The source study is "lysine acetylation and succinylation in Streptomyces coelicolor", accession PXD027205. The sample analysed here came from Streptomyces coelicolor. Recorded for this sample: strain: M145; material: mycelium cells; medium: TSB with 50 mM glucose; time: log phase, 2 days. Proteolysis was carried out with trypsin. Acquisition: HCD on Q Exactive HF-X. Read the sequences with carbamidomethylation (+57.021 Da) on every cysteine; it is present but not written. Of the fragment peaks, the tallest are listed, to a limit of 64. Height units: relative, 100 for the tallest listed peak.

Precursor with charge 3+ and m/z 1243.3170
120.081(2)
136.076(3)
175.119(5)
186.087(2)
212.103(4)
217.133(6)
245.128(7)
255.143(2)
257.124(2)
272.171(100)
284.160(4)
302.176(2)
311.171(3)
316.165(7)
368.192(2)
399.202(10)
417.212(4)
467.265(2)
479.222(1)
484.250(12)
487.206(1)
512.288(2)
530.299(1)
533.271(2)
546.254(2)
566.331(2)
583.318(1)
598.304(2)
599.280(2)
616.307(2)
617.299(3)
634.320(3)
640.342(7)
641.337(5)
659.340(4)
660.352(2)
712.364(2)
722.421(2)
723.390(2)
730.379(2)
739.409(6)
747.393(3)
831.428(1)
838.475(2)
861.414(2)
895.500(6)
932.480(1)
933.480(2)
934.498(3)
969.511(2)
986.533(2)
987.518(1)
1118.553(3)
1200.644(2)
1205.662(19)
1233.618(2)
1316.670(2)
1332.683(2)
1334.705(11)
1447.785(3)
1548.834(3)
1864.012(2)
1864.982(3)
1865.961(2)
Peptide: STLFNALTK(fo)NDVLAANYPFATIEPNVGVVGVPDPR
Est. probability: 90%
Modifications: formylation on K9; Molecular formula: C169H263N43O52; Monoisotopic mass: 3726.9257 Da; Error: +0.9 ppm; Explained intensity: 82%; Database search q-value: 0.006
Marked peaks: y1 +R 175.119, y2 +P 272.171, y4 +PD 484.250, y5 +V 583.318, y6 +G 640.342, y7 +V 739.409, y8 +V 838.475, y9 +G 895.500, y12 +PNV 1205.662, y13 +E 1334.705, y14 +I 1447.785, y15 +T 1548.834, y18 +PFA 1864.012, b3 +STL 302.176, b6 +FNA 634.320, b7 +L 747.393, b11 1233.618, b12 +V 1332.683, b13^2 +L 723.390, y2-17 255.143, y13-17^2 659.340, b3-18 284.160, b5-17 546.254, b6-18 616.307, b7-17 730.379, b8-17 831.428, b9-18 986.533, b9-17 987.518, internal-NA 186.087, internal-PN 212.103, internal-PF-28 217.133, internal-PF 245.128, internal-AAN 257.124, internal-PNV 311.171, internal-PFA 316.165, internal-PNVG 368.192, internal-PFAT 417.212, internal-PFATI 530.299, internal-PNVGVV 566.331, immonium F 120.081, immonium Y 136.076